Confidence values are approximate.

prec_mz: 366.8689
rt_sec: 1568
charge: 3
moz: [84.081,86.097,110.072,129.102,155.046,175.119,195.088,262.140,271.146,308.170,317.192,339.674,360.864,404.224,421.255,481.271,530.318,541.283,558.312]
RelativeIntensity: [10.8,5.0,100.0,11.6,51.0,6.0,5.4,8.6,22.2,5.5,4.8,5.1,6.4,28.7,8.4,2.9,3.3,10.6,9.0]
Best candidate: HGILHHSAAR (99%)
Chemical formula: C47H75N19O12
Share of listed intensity explained: 76%
Bonds covered: 8 of 9
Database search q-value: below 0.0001
Source protein: Histone deacetylase family protein (PP_4764, Q88DQ9)
Position in protein: 289-298
Stretches of unproven order: none
Annotated peaks: imm H at 110.072, y(4) at 404.224, y(5) 2+ at 271.146, y(5) at 541.283, b(5) at 558.312, y(5)-H2O 2+ at 262.140, b(4) at 421.255, prec-H2O 3+ at 360.864, y(1) at 175.119, b(3) at 308.170, b(2) at 195.088, y(6) 2+ at 339.674, imm L/I at 86.097, y(3) at 317.192, a(5) at 530.318, y(9) 2+ at 481.271

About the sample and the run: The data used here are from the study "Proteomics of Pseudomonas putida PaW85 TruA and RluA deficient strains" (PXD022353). Sampled organism(s): Pseudomonas putida KT2440. Conditions of this sample: strain: PaW85 (KT2440 isogenic); material: whole cells; genotype: wild type; medium: M9 glucose + casamino acids; time: mid-log phase. Cleavage enzyme: trypsin. The experiment used LTQ Orbitrap XL as its mass spectrometer.